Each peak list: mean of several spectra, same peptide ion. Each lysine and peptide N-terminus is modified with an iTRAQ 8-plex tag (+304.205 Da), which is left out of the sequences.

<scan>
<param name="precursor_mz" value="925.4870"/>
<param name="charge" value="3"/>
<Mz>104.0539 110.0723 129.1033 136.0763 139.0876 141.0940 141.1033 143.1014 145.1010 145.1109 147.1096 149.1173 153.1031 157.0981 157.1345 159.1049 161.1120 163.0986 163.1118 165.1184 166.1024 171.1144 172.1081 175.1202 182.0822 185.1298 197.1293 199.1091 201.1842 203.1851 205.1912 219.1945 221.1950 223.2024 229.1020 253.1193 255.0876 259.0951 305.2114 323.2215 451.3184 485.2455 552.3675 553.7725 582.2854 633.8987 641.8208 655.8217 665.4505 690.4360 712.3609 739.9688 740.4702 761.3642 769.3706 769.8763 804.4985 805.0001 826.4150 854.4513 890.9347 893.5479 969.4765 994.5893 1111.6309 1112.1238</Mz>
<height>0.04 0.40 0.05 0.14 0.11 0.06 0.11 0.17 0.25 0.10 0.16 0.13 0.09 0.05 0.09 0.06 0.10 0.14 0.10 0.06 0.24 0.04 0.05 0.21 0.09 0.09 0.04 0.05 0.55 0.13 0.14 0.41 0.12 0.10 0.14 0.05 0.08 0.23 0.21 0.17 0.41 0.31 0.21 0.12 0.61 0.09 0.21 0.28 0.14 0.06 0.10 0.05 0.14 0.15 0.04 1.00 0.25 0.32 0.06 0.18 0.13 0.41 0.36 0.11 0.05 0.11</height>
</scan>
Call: RFMDDHGFLDIETPMLTK (confidence 0.99)
Bond coverage: 13 of 17 | From protein: Aspartate--tRNA ligase (aspS, P21889) | Order not shown by the fragments: R1-D4, P14-M15
Marked peaks:
104.0539,M immonium
110.0723,H immonium
171.1144,int(TP-CO)
199.1091,int(TP)
229.1020,int(PM)
305.2114,whole tag
451.3184,y1
485.2455,b5^2+
552.3675,y2
553.7725,b6^2+
582.2854,b7^2+
655.8217,b8^2+
665.4505,y3
712.3609,b9^2+
761.3642,b10-NH3^2+
769.8763,b10^2+
826.4150,b11^2+
854.4513,b4
890.9347,b12^2+
893.5479,y5
969.4765,b5
994.5893,y6

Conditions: Source organism: Escherichia coli. Fragmented using HCD.